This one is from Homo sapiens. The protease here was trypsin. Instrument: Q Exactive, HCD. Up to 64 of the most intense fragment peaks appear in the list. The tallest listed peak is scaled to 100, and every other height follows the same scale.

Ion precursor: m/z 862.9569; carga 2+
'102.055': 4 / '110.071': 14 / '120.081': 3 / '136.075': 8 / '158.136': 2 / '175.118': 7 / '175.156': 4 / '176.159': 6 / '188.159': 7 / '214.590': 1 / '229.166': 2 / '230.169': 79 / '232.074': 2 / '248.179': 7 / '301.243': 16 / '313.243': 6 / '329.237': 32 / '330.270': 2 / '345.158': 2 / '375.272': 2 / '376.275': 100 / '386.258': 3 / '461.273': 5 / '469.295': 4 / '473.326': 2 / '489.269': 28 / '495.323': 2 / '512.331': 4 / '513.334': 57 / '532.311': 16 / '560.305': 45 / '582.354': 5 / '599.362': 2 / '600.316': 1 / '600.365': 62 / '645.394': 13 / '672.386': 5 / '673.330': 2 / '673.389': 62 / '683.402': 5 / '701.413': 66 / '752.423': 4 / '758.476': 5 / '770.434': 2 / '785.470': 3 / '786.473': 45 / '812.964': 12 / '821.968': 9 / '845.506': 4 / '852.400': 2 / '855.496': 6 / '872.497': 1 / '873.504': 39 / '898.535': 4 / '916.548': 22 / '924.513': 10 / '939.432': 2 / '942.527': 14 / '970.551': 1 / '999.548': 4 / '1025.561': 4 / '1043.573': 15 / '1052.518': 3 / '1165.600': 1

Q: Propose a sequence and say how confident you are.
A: [TMT6plex]-VC[Carbamidomethyl]ALLSC[Trioxidation]TSHK[TMT6plex] (highly likely, 90%)

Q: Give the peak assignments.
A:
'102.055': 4 n/a / '110.071': 14 imm H / '120.081': 3 n/a / '136.075': 8 n/a / '158.136': 2 n/a / '175.118': 7 n/a / '175.156': 4 n/a / '176.159': 6 n/a / '188.159': 7 n/a / '214.590': 1 n/a / '229.166': 2 n/a / '230.169': 79 cleaved tag / '232.074': 2 int(C[Carbamidomethyl]A) / '248.179': 7 n/a / '301.243': 16 a1 / '313.243': 6 n/a / '329.237': 32 b1 / '330.270': 2 n/a / '345.158': 2 int(C[Carbamidomethyl]AL) / '375.272': 2 n/a / '376.275': 100 y1 / '386.258': 3 n/a / '461.273': 5 a2 / '469.295': 4 n/a / '473.326': 2 n/a / '489.269': 28 b2 / '495.323': 2 y2-H2O / '512.331': 4 n/a / '513.334': 57 y2 / '532.311': 16 a3 / '560.305': 45 b3 / '582.354': 5 y3-H2O / '599.362': 2 n/a / '600.316': 1 n/a / '600.365': 62 y3 / '645.394': 13 a4 / '672.386': 5 n/a / '673.330': 2 n/a / '673.389': 62 b4 / '683.402': 5 y4-H2O / '701.413': 66 y4 / '752.423': 4 n/a / '758.476': 5 a5 / '770.434': 2 n/a / '785.470': 3 n/a / '786.473': 45 b5 / '812.964': 12 n/a / '821.968': 9 n/a / '845.506': 4 a6 / '852.400': 2 y5 / '855.496': 6 b6-H2O / '872.497': 1 n/a / '873.504': 39 b6 / '898.535': 4 n/a / '916.548': 22 n/a / '924.513': 10 n/a / '939.432': 2 y6 / '942.527': 14 n/a / '970.551': 1 n/a / '999.548': 4 n/a / '1025.561': 4 n/a / '1043.573': 15 n/a / '1052.518': 3 y7 / '1165.600': 1 y8

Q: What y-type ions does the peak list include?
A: y1, y2, y3, y4, y5, y6, y7 and y8.

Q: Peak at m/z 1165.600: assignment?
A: For m/z 1165.600, the assignment is y8: the last 8 residues (LLSCTSHK), charge 1+.